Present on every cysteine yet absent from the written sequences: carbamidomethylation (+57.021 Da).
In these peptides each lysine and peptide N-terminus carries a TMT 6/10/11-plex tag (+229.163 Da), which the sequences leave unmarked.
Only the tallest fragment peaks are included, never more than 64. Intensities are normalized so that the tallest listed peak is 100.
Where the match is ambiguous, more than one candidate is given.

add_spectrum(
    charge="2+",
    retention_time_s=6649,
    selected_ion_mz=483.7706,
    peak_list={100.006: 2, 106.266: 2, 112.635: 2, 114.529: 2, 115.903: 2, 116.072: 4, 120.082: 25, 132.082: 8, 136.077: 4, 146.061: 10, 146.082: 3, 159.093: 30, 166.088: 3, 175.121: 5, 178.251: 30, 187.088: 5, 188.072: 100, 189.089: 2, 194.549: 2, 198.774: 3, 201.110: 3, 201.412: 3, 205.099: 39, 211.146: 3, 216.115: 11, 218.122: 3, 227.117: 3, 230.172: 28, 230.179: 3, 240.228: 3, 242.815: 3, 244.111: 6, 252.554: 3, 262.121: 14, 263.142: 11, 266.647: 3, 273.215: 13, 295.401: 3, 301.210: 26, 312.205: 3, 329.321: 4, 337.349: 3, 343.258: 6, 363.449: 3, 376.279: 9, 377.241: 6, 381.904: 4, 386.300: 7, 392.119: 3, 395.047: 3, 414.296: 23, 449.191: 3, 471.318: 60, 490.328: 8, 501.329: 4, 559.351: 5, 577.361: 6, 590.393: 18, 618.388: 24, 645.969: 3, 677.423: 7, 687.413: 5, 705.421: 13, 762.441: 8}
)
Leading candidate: ALGFSGW, secure
Mods: only the fixed ones
Formula: C44[13C]4H68N9[15N]O11
Error: +9.6 ppm
Matched intensity: 53%
Bond coverage: 6 of 6
Termini: one end was not made by the enzyme
Labelled peaks: 205.099 (y1) | 262.121 (y2) | 301.210 (b1) | 414.296 (b2) | 471.318 (b3) | 618.388 (b4) | 705.421 (b5) | 762.441 (b6) | 187.088 (y1-H2O) | 244.111 (y2-H2O) | 687.413 (b5-H2O) | 273.215 (a1) | 386.300 (a2) | 590.393 (a4) | 677.423 (a5) | 120.082 (imm(F)) | 159.093 (imm(W)) | 230.172 (cleaved tag)

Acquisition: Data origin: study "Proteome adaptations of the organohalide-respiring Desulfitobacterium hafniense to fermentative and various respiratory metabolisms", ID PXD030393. The sample was sourced from Desulfitobacterium hafniense DCB-2. The sample: strain: DCB-2; material: cells; extract: OFF-Gel peptide fraction; fraction: 06. Cleavage enzyme: trypsin. Acquisition: HCD on Orbitrap Fusion Lumos.